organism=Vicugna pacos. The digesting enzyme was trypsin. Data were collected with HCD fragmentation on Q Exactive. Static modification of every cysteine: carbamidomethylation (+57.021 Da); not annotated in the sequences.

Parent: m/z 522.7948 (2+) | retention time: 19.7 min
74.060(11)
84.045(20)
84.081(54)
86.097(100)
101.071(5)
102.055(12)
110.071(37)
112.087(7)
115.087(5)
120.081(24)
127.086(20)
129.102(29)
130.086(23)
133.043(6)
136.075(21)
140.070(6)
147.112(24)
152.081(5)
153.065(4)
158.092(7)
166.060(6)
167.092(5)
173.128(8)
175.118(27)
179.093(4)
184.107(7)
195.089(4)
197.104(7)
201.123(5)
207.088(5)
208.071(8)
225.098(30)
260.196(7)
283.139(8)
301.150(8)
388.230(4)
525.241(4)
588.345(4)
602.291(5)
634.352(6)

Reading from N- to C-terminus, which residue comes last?
Residue: lysine (K).

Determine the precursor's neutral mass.
Neutral mass: 1043.575 Da; formula: (m/z − 1.00728) × 2.

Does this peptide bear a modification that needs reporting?
None.

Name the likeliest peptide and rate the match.
SHNSVFLIK
Conf.: 98%

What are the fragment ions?
147.112 y1, 260.196 y2, 225.098 b2, 525.241 b5, 129.102 y1-H2O, 130.086 y1-NH3, 207.088 b2-H2O, 197.104 a2, 283.139 NSV-H2O internal, 301.150 NSV internal, 84.081 K-NH3 immonium, 86.097 L/I immonium, 110.071 H immonium, 120.081 F immonium

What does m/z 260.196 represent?
The peak at m/z 260.196 belongs to y2, i.e. the last 2 residues (IK), charge 1+.

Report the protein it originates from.
Hemopexin (HPX, A0A6I9I7Y0), residues 102 to 110.

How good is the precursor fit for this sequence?
Compared with the calculated m/z (522.7955), the error amounts to -1.3 ppm.